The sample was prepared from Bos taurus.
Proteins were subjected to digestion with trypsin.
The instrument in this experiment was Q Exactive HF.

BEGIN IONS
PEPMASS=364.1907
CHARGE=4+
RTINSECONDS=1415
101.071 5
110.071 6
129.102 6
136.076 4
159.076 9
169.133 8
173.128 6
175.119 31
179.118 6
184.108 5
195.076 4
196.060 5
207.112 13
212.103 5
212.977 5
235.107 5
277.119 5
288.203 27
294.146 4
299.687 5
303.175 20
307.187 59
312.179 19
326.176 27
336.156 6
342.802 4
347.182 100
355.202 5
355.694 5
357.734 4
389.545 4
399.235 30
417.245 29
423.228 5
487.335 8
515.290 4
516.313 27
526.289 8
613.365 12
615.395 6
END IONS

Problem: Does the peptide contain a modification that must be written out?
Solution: No, there is none to report.

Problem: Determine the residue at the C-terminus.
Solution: R (arginine).

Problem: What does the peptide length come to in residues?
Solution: Peptide length = 13 residues.

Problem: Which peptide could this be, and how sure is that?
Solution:
* DATHDEAVQALKR	98%

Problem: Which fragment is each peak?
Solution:
* 175.12 = y1
* 487.34 = y4
* 615.40 = y5
* 357.73 = y6++
* 515.29 = y9++
* 389.55 = y10+++
* 423.23 = y11+++
* 299.69 = y5-NH3++
* 159.08 = a2
* 101.07 = imm Q
* 110.07 = imm H

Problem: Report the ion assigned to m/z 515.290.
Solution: The identity of the m/z 515.290 peak is y9++: the last 9 residues (DEAVQALKR), charge 2+.

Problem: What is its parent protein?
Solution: Syntrophin beta 1 (SNTB1, F1MDV3), residues 152 to 164.